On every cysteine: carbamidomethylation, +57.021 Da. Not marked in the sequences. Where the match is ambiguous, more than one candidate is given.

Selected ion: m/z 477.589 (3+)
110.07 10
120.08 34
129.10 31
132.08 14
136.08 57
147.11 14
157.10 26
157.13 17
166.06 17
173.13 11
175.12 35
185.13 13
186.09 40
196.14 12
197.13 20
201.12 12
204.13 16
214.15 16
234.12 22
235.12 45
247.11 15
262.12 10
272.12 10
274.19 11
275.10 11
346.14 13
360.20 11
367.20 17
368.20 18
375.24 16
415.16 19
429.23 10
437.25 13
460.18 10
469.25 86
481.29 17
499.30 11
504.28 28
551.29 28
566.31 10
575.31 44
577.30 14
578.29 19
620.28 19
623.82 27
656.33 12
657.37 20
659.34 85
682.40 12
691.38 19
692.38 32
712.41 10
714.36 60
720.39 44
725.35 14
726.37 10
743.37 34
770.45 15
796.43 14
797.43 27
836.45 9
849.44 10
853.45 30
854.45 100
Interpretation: IADRAESLAETVR
Assignment confidence: 99%
Chemical formula: C59H103N19O22
Monoisotopic mass: 1429.7525 Da
Share of listed intensity explained: 23%
Backbone bonds with an ion: 10 of 12
Order taken from the database: R4-E6
Peak assignments: 659.34 is y12++; 575.31 is y5; 175.12 is y1; 743.37 is b7; 504.28 is y4; 623.82 is y11++; 157.13 is a2; 375.24 is y3; 725.35 is b7-H2O; 185.13 is b2; 656.33 is b6; 274.19 is y2; 566.31 is y10++

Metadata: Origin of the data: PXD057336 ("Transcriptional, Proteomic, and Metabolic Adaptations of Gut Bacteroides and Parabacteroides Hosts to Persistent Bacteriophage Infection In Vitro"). Proteolytic enzyme: trypsin. Fragment spectra were generated by HCD and measured on Orbitrap Exploris 480.